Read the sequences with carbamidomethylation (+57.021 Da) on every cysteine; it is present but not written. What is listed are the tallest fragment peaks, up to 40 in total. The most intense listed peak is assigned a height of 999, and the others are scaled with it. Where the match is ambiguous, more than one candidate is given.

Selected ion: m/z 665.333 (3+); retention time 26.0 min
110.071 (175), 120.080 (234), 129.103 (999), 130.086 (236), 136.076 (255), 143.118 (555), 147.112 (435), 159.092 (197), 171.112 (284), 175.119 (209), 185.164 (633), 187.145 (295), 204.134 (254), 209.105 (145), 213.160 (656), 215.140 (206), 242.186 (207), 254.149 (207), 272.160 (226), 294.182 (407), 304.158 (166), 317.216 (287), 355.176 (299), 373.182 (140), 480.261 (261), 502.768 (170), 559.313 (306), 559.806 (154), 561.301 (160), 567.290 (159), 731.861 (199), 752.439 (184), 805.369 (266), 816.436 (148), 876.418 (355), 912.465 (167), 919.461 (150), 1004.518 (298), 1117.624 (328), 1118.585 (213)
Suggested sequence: GITLM(ox)SQEDLETVKEER
How sure: 0.99
Modified residues: oxidation on M5 | Share of listed intensity explained: 25% | Cleavages seen: 8 of 16 | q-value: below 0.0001 | Measured neutral mass: 1992.977 Da
Peak labels: 175.119 -> y1 +R | 304.158 -> y2 +E | 561.301 -> y4 +KE | 1118.585 -> y9 | 731.861 -> y12^2+ +SQE | 805.369 -> y13^2+ +M(ox) | 171.112 -> b2 +GI | 272.160 -> b3 +T | 876.418 -> b8 | 254.149 -> b3-18 | 143.118 -> a2

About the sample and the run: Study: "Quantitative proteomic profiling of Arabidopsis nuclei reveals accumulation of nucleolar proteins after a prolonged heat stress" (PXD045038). Origin (species): Arabidopsis thaliana. The sample: strain: Col-0; material: seedling nuclei; time: 15-day-old seedlings; medium: MS medium with 1% sucrose; extract: nuclear protein extract. The proteins underwent trypsin digestion. Instrument for these spectra: Q Exactive Plus.